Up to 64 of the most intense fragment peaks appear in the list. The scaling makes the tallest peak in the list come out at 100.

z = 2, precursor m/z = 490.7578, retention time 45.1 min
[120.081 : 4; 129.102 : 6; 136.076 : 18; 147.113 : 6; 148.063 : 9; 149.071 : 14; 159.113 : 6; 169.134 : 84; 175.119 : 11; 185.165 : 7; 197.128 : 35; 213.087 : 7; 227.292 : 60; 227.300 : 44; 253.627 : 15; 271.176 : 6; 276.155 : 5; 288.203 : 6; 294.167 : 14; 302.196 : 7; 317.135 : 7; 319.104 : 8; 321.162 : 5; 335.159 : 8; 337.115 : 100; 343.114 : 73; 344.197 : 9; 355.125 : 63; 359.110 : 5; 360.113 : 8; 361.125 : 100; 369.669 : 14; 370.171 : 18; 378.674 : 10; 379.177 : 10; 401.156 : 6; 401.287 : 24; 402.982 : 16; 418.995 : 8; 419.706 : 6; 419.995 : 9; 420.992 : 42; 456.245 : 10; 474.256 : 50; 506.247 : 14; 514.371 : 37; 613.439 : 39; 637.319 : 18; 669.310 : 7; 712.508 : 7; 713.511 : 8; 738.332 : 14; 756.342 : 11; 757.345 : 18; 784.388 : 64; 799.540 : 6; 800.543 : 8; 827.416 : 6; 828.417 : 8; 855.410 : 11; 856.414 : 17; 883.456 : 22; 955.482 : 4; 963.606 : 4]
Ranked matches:
#1 PVFYPTEK (0.99)
Chemical formula: C48H69N9O13
Precursor mass error: -0.4 ppm
Backbone bonds with an ion: 6 of 7
Protein's organism: Homo sapiens
Neutral mass: 979.501 Da
Order not shown by the fragments: P5-T6
Ions assigned: 169.134: a2, 784.388: y6, 474.256: y4, 197.128: b2, 883.456: y7, 637.319: y5, 136.076: Y immonium, 456.245: y4-H2O, 344.197: b3, 129.102: y1-H2O, 147.113: y1, 276.155: y2, 120.081: F immonium

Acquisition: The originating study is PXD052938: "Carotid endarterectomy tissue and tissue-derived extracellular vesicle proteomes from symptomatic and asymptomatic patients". Species of origin: Homo sapiens. Digestion protease: trypsin. Measured on Orbitrap Exploris 480 (HCD).